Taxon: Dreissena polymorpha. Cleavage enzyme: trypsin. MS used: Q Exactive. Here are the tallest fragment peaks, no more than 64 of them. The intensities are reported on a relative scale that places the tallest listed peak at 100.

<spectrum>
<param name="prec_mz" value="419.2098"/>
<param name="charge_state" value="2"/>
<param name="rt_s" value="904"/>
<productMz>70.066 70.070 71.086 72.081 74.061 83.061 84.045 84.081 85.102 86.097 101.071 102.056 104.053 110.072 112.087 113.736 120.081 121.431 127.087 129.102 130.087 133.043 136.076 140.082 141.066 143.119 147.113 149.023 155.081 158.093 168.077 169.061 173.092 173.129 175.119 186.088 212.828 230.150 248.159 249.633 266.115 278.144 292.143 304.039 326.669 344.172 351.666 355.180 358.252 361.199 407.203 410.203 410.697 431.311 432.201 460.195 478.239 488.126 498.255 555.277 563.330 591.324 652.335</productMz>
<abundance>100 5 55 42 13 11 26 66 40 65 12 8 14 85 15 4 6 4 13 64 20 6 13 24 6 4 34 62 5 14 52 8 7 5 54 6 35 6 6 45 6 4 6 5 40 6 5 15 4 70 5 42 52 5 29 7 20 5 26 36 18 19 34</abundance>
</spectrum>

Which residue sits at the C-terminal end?
Arginine, R.

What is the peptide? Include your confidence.
QGPGHWR (confidence 99%)

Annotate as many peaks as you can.
immonium P (70.066); immonium Q-NH3 (84.045); a_1 (101.071); immonium H (110.072); immonium R-NH3 (112.087); internal GP-CO (127.087); internal GP (155.081); a_2 (158.093); b_2-H2O (168.077); b_2-NH3 (169.061); y_1 (175.119); b_2 (186.088); b_3-NH3 (266.115); y_4²⁺ (278.144); internal PGH (292.143); y_5²⁺ (326.669); y_2-NH3 (344.172); y_6²⁺ (355.180); y_2 (361.199); parent-H2O²⁺ (410.203); parent-NH3²⁺ (410.697); b_5-NH3 (460.195); y_3 (498.255); y_4 (555.277); y_5 (652.335)

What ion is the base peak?
m/z 70.066 is immonium P: the immonium ion of proline.

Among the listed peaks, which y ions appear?
y1, y2, y3, y4, y5 and y6.